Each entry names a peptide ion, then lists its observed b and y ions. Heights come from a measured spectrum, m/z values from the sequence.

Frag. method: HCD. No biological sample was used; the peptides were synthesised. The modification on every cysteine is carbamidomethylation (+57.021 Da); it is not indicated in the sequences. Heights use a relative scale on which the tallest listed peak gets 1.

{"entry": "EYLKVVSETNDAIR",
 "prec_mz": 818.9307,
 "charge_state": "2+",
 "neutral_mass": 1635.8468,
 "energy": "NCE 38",
 "mz": [175.119,288.203,293.113,359.240,406.197,616.336,633.361,689.358,905.432,1004.501,1103.569,1231.664],
 "intensity": [1.000,0.211,0.764,0.642,0.098,0.191,0.130,0.260,0.620,0.764,0.550,0.091],
 "label": ["y1","y2","b2","y3","b3","y11^2+","b5","y6","y8","y9","y10","y11"]}

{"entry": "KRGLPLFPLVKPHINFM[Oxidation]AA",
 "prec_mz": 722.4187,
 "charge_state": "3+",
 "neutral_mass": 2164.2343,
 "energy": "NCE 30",
 "mz": [161.092,308.127,406.761,455.287,511.829,561.363,665.446,677.371,799.009,812.514,916.435,929.564,1044.530,1143.598],
 "intensity": [0.376,0.262,0.452,0.322,0.460,0.222,0.310,0.390,0.362,1.000,0.269,0.239,0.221,0.274],
 "label": ["y2","y3","b7^2+","b8^2+","b9^2+","b10^2+","b6","y12^2+","b14^2+","b7","y8","b16^2+","y9","y10"]}

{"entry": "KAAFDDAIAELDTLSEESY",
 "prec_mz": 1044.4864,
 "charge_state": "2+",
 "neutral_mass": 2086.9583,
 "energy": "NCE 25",
 "mz": [182.081,200.139,269.113,271.176,398.156,418.245,516.753,527.198,533.272,573.295,614.230,630.809,648.299,681.333,719.336,727.314,737.875,781.391,828.362,832.420,845.912,903.457,910.433,943.389,953.949,1032.500,1056.473,1145.584,1185.516,1256.553,1260.611,1361.658,1369.637,1474.742,1561.774],
 "intensity": [0.184,0.020,0.264,0.061,0.227,0.068,0.031,0.148,0.081,0.035,0.434,0.084,0.122,0.359,0.209,0.147,0.131,0.170,0.168,1.000,0.122,0.496,0.480,0.141,0.331,0.561,0.174,0.431,0.113,0.158,0.200,0.120,0.013,0.113,0.016],
 "label": ["y1","b2","y2","b3","y3","b4","b10^2+","y4","b5","b11^2+","y5","b12^2+","b6","b13^2+","b7","y6","b14^2+","b15^2+","y7","b8","b16^2+","b9","b17^2+","y8","b18^2+","b10","y9","b11","y10","y11","b12","b13","y12","b14","b15"]}

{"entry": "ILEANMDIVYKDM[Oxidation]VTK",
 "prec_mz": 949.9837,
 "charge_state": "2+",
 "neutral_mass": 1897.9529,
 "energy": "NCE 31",
 "mz": [147.113,227.175,248.160,356.218,494.264,737.386,772.378,836.900,900.450,999.518,1112.602,1227.629,1358.669],
 "intensity": [0.247,1.000,0.240,0.532,0.306,0.236,0.294,0.517,0.928,0.753,0.263,0.326,0.193],
 "label": ["y1","b2","y2","b3","y4","y6","y13^2+","y14^2+","y7","y8","y9","y10","y11"]}